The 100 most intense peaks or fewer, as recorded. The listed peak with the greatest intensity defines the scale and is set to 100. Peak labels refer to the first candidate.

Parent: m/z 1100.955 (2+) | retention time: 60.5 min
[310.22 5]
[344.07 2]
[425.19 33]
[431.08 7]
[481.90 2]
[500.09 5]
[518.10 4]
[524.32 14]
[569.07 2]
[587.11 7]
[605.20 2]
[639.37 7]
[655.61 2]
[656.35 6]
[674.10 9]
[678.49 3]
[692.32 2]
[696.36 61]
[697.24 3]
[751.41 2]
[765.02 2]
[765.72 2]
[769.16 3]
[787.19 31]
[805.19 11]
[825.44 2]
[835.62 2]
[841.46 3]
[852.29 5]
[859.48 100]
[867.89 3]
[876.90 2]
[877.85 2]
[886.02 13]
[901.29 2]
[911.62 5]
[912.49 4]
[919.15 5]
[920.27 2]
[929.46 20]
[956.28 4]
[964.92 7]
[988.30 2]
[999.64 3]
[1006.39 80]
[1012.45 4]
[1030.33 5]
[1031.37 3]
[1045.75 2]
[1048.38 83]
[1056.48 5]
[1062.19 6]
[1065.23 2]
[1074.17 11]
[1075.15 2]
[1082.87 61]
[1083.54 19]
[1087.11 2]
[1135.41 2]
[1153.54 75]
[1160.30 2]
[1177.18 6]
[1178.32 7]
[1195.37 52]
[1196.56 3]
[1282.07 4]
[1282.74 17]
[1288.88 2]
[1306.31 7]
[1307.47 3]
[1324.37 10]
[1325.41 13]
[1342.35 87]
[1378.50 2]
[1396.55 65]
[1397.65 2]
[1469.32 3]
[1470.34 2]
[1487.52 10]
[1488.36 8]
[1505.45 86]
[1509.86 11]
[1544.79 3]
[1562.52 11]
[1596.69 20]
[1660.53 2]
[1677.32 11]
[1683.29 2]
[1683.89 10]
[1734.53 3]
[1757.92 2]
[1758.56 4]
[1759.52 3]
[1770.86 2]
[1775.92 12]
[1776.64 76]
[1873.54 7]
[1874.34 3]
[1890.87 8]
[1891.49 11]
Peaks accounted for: 310.22 = y2, 344.07 = b3, 425.19 = y3, 431.08 = b4, 500.09 = b5-H2O, 518.10 = b5, 524.32 = y4, 587.11 = b6-H2O, 605.20 = b6, 639.37 = y5, 674.10 = b7-H2O, 692.32 = b7, 696.36 = y6, 697.24 = y6 iso1, 787.19 = b8-H2O, 805.19 = b8, 841.46 = y7-H2O, 859.48 = y7, 886.02 = y15++, 901.29 = b9-H2O, 919.15 = b9, 920.27 = b9 iso1, 929.46 = y16++, 964.92 = y17++, 988.30 = y8-H2O, 1006.39 = y8, 1030.33 = b10-H2O, 1048.38 = b10, 1153.54 = y9, 1178.32 = b11-NH3, 1195.37 = b11, 1196.56 = b11 iso1, 1282.74 = y10, 1324.37 = b12-H2O, 1325.41 = b12-NH3, 1342.35 = b12, 1378.50 = y11-H2O, 1396.55 = y11, 1397.65 = y11 iso1, 1487.52 = b13-H2O, 1488.36 = b13-H2O iso1, 1505.45 = b13, 1509.86 = y12, 1562.52 = b14, 1596.69 = y13, 1660.53 = b15-NH3, 1677.32 = b15, 1683.89 = y14, 1758.56 = b16-H2O, 1776.64 = b16, 1873.54 = b17-H2O, 1874.34 = b17-H2O iso1, 1891.49 = b17
Best candidate: C[Pyro-carbamidomethyl]EASSSSLNEFFYGDVDYK
Confidence: likely

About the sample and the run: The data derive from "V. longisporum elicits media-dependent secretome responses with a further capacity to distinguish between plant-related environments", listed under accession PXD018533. The sample derives from Verticillium longisporum. The study compares the secreted proteins (exoproteome) of the vascular plant pathogen Verticillium longisporum grown in different media, including non-plant media, pectin-rich simulated xylem medium and xylem sap extracted from Brassica napus. Pre-grown mycelium was shifted into each medium for four days, and supernatant proteins were analysed by gel-based label-free LC-MS/MS. The protease used was trypsin. Recorded with CID fragmentation (instrument: LTQ Orbitrap Velos). Low-resolution MS/MS; allow 0.5 m/z on fragment masses.